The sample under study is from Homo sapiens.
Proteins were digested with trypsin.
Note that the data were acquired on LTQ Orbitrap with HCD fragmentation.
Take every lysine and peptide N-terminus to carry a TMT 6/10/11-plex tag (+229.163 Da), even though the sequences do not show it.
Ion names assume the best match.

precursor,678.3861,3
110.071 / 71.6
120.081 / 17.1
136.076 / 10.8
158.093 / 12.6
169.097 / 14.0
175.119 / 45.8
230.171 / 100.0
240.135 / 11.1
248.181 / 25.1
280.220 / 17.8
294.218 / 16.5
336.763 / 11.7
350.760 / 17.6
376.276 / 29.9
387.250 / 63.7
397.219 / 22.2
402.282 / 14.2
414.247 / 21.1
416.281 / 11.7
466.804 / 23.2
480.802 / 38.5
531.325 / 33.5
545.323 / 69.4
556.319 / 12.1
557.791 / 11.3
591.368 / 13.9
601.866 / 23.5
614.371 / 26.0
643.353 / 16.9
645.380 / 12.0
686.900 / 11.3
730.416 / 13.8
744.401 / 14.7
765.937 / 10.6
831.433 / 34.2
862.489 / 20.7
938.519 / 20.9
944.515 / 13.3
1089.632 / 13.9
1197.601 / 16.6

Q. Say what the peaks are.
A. 158.093 [y1-NH3]; 169.097 [internal AP]; 175.119 [y1]; 230.171 [whole tag]; 240.135 [internal AAP]; 294.218 [b1^2]; 350.760 [b2^2]; 397.219 [y4-NH3]; 414.247 [y4]; 416.281 [b3^2]; 480.802 [b4^2]; 545.323 [b5^2]; 556.319 [y6]; 601.866 [b6^2]; 643.353 [y7]; 645.380 [b7^2]; 686.900 [b8-H2O^2]; 730.416 [b9-H2O^2]; 744.401 [y8]; 765.937 [b10-H2O^2]; 831.433 [y9]; 944.515 [y10]; 1089.632 [b5]

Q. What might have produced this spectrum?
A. KLMEEISTSAAPAAR (confidence 99%)

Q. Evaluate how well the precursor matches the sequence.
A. The deviation from the calculated m/z of 678.3870 is -1.4 ppm.

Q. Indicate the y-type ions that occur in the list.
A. y1, y4, y6, y7, y8, y9 and y10.

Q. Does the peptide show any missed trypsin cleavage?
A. The peptide has 1, after K1.

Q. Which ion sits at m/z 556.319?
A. Peak at m/z 556.319, assigned y6: the last 6 residues (AAPAAR), charge 1+.